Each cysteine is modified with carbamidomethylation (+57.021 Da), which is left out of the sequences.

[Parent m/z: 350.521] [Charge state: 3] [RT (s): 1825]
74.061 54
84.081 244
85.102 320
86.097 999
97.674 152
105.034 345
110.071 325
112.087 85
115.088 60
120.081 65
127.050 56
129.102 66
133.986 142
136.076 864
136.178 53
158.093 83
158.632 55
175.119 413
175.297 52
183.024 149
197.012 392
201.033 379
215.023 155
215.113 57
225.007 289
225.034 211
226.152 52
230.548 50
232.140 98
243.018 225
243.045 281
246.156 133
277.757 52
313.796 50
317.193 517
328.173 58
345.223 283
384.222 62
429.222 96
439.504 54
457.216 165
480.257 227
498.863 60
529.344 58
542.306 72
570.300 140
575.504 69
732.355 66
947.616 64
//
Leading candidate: GNRELYAAR [99%]
Molecular formula: C44H72N16O14 | Backbone bonds with an ion: 6 of 8 | Precursor neutral mass: 1048.541 Da
Fragment assignments: 86.097 immonium L/I, 136.076 immonium Y, 317.193 y3+, 175.119 y1+, 480.257 y4+, 457.216 b4+, 570.300 b5+, 246.156 y2+, 429.222 b8-H2O++, 112.087 immonium R-NH3, 158.093 y1-NH3+, 542.306 a5+, 328.173 b3+

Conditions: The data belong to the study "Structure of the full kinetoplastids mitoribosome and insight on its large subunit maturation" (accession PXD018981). Species in the dataset: Leishmania tarentolae and Trypanosoma cruzi cruzi. Enzymatic digestion was performed using trypsin. For these measurements the instrument was Q Exactive and fragmentation was done by HCD.